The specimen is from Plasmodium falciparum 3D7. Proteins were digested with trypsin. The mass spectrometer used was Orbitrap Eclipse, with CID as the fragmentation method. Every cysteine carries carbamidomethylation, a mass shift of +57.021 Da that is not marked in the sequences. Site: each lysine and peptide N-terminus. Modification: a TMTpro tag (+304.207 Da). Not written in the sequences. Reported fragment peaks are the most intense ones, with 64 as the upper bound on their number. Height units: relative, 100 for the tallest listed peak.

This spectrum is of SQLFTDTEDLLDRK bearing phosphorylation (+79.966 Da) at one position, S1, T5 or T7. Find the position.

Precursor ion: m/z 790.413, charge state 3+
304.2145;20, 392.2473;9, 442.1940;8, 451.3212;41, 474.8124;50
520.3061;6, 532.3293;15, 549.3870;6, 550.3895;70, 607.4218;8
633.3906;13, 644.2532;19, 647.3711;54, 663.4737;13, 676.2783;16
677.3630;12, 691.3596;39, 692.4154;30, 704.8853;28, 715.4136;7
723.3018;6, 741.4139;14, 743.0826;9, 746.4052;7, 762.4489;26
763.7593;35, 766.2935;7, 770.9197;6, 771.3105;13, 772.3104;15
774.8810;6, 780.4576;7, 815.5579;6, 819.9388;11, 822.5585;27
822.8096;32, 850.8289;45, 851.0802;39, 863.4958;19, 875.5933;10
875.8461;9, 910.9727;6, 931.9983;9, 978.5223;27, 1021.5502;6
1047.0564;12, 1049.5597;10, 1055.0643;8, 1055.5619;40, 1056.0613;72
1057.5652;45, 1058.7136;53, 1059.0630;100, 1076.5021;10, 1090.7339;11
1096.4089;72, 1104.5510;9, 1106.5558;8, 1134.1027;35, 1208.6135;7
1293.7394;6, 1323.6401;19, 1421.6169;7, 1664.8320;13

The modified site is T5, giving SQLFT(ph)DTEDLLDRK. Supporting ion data: y8^2+ at 647.3711, y9^2+ at 704.8853 and b6 at 1076.5021. Fit: T5, not T7. Ion evidence (b1 at 392.2473, b3 at 633.3906 and b4 at 780.4576) fits T5, not S1.

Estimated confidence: 99%
What each peak is: y2^2+ 304.2145, b1 392.2473, y1 451.3212, y5^2+ 474.8124, b2 520.3061, y6^2+ 532.3293, y2 607.4218, b3 633.3906, y8^2+ 647.3711, y9^2+ 704.8853, y10-98^2+ 746.4052, b4-18 762.4489, b4 780.4576, y11-98^2+ 819.9388, b5-98 863.4958, b13-98^2+ 910.9727, b6-98 978.5223, b6 1076.5021, b8-98 1208.6135, y8 1293.7394, b9-98 1323.6401, b9 1421.6169, b12-98 1664.8320